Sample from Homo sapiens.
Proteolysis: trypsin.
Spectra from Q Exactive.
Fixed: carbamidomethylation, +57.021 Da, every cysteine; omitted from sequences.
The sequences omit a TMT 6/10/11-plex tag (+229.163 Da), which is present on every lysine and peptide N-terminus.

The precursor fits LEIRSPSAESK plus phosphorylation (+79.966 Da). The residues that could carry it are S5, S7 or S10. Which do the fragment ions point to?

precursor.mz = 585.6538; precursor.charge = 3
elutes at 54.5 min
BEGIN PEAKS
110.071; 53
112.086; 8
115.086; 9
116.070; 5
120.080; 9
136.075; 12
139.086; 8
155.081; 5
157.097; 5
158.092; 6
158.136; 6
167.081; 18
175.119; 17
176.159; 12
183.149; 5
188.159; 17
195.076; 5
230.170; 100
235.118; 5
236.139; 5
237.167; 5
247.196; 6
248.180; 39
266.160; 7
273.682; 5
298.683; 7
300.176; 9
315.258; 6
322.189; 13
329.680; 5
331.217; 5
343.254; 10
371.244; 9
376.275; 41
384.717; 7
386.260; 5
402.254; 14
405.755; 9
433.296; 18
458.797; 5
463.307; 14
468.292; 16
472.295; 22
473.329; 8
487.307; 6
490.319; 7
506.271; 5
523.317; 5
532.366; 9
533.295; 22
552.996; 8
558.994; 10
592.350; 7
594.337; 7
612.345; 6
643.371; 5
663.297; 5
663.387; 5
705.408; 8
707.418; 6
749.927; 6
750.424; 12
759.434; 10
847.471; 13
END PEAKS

y5 at 750.424 and y6 at 847.471 will fit S5 but will not fit S7. Ion evidence (y2 at 463.307, y5 at 750.424 and y6 at 847.471) fits S5, not S10. Localized to S5: LEIRS(ph)PSAESK.

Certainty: 0.99
Peak assignments:
immonium R-NH3: 112.086
whole tag: 230.170
a1: 315.258
b1: 343.254
b4 2+: 371.244
y1: 376.275
b5-H3PO4 2+: 405.755
y2: 463.307
b2: 472.295
parent-H3PO4 3+: 552.996
y3: 592.350
y4: 663.387
y5: 750.424
y6: 847.471